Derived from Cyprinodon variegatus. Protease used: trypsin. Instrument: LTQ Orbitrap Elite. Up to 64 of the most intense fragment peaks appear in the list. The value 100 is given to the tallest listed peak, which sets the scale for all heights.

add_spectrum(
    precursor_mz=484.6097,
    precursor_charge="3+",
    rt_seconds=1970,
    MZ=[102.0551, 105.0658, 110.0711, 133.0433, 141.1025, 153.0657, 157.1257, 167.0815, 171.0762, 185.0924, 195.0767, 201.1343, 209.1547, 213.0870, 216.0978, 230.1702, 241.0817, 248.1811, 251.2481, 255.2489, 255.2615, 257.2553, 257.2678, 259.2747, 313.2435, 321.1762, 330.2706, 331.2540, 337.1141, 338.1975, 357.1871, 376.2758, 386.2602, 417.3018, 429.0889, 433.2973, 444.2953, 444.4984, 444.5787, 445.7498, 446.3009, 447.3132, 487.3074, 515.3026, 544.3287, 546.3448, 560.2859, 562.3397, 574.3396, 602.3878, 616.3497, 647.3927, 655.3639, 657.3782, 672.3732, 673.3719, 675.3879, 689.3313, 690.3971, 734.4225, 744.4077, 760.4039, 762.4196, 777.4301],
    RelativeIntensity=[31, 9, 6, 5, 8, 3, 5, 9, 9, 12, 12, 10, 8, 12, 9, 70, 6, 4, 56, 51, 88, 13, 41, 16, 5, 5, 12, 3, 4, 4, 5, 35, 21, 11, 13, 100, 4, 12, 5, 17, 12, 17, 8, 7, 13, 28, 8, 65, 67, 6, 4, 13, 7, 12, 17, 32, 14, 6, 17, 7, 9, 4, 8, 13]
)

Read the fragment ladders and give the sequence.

A precursor at m/z 484.6097 with charge 3+ means a neutral mass of 1450.807 Da.

The y ions, taken from the C-terminus, build up from water plus a proton (19.018):
y1 376.2758: +357.2580 = K(+229.16)
y2 433.2973: +57.0215 = G
y3 562.3397: +129.0424 = E
y4 690.3971: +128.0574 = Q
y5 777.4301: +87.0330 = S
Taking the last y ion from MH+ leaves 674.38 = an open gap

With a proton (1.007) as the starting point, the b ladder from the N-terminus reads:
b 574.3396: +573.3323 = an open gap
b 675.3879: +101.0483 = T
b 762.4196: +87.0317 = S

The steps fix [573.3323 Da]TSQEGK[TMT6plex], where a mass stands for residues that they leave open.

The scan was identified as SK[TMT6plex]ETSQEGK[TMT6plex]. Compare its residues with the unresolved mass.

573.3323 = SK[TMT6plex]E (calculated 573.333)
Its calculated mass is 1450.803 Da, and the precursor gives 1450.807.

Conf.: near certain
Ion assignments:
m/z 102.06: imm. E
m/z 230.17: whole tag
m/z 338.20: b4++
m/z 376.28: y1
m/z 417.30: a2
m/z 433.30: y2
m/z 544.33: y3-H2O
m/z 546.34: a3
m/z 562.34: y3
m/z 574.34: b3
m/z 647.39: a4
m/z 657.38: b4-H2O
m/z 673.37: y4-NH3
m/z 675.39: b4
m/z 690.40: y4
m/z 734.42: a5
m/z 744.41: b5-H2O
m/z 760.40: y5-NH3
m/z 762.42: b5
m/z 777.43: y5